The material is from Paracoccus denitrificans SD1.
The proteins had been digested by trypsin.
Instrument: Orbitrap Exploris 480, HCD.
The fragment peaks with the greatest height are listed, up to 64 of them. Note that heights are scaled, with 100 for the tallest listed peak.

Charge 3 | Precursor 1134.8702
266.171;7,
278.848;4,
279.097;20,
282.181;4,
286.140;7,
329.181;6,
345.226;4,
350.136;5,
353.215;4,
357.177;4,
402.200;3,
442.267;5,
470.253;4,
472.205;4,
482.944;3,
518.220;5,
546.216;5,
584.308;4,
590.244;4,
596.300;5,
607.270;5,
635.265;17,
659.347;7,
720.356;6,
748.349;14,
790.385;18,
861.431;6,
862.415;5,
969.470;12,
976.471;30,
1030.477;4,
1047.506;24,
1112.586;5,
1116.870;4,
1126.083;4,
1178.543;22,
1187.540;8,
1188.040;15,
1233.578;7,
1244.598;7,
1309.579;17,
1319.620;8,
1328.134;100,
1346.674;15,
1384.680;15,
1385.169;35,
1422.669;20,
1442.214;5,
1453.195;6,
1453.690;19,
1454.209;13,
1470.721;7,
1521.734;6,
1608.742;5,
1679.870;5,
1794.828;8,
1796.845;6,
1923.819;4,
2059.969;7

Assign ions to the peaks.
345.23 [y3 +AVR], 659.35 [y6 +NAE], 790.39 [y7 +M], 976.47 [y8 +W], 1047.51 [y9 +A], 1178.54 [y10 +M], 1309.58 [y11 +M], 1422.67 [y12 +L], 1521.73 [y13 +V], 1794.83 [y16 +SGE], 2059.97 [y18 +HQ], 1030.48 [y18++], 1187.54 [y21++ +AQD], 1328.13 [y24++ +PAI], 1384.68 [y25++ +I], 279.10 [b2 +YD], 350.14 [b3 +A], 635.27 [b6 +N[Deamidated]GL], 748.35 [b7 +I], 1608.74 [b15], 1319.62 [y24-NH3++], 607.27 [a6], 720.36 [a7], 282.18 [int. IPA], 286.14 [int. N[Deamidated]GL], 353.22 [int. PAIA], 357.18 [int. AN[Deamidated]GL], 596.30 [int. PAIAQD], 1188.04 [y21++ M+1]

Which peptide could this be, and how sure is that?
YDAN[Deamidated]GLIPAIAQDHQSGEVLMMAWMNAEAVR - 95%